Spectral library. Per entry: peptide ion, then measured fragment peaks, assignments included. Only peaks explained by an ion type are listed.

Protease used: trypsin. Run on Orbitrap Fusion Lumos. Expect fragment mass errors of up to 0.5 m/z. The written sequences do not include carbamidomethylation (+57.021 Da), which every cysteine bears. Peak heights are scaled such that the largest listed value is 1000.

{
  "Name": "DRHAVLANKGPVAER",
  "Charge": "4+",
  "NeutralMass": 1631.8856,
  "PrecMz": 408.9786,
  "ions": [[628.36, 1000, "y6"], [480.25, 614, "b4"], [527.95, 570, "y10 2+"], [571.36, 561, "y5"], [579.37, 402, "b5"], [471.40, 388, "y9 2+"], [375.29, 282, "y3"], [474.36, 262, "y4"], [240.67, 219, "b4 2+"], [435.87, 195, "y8 2+"], [290.31, 151, "b5 2+"], [756.46, 148, "y7"], [870.52, 139, "y8"], [577.54, 135, "y11 2+"], [378.61, 128, "y7 2+"], [205.21, 119, "b3 2+"], [346.84, 115, "b6 2+"], [272.17, 111, "b2"], [452.29, 110, "a4"], [551.29, 106, "a5"], [692.38, 101, "b6"], [175.14, 99, "y1"], [391.29, 91, "b3-H2O"], [382.45, 87, "b7 2+"], [763.52, 82, "b7"], [941.63, 78, "y9"], [877.49, 72, "b8"], [381.26, 71, "a3"], [568.46, 60, "y11-H2O 2+"]]
}
Assignment confidence: 99%

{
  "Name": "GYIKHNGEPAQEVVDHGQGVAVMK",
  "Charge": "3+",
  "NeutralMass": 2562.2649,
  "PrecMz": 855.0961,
  "ions": [[1051.75, 1000, "y20 2+"], [1094.28, 918, "b21 2+"], [1143.81, 686, "b22 2+"], [1041.62, 673, "y10"], [849.48, 636, "parent-H2O 3+"], [926.63, 588, "y9"], [833.17, 510, "y16 2+"], [1140.61, 481, "y11"], [899.52, 466, "b8"], [1058.88, 430, "b20 2+"], [983.25, 403, "y19 2+"], [789.52, 382, "y8"], [663.06, 373, "b12 2+"], [581.42, 346, "b5-H2O"], [1009.18, 311, "b19 2+"], [1637.86, 267, "b15"], [278.24, 257, "y2"], [712.59, 239, "b13 2+"], [701.55, 237, "y20 3+"], [1042.74, 234, "y10 isotope"], [1239.64, 225, "y12"], [1368.75, 221, "y13"], [744.21, 220, "y21 3+"], [1664.94, 203, "y16"], [1115.83, 198, "y21 2+"], [598.56, 176, "b11 2+"], [463.97, 174, "y9 2+"], [819.74, 163, "b15 2+"], [1195.65, 162, "b11"], [673.37, 157, "b19 3+"], [1067.57, 143, "b10"], [448.33, 140, "y4"], [916.65, 138, "b17 2+"], [925.85, 134, "y18 2+"], [1324.73, 127, "b12"], [604.43, 111, "y6"], [620.53, 110, "y12 2+"], [1423.78, 107, "b13"]]
}
Assignment confidence: 99%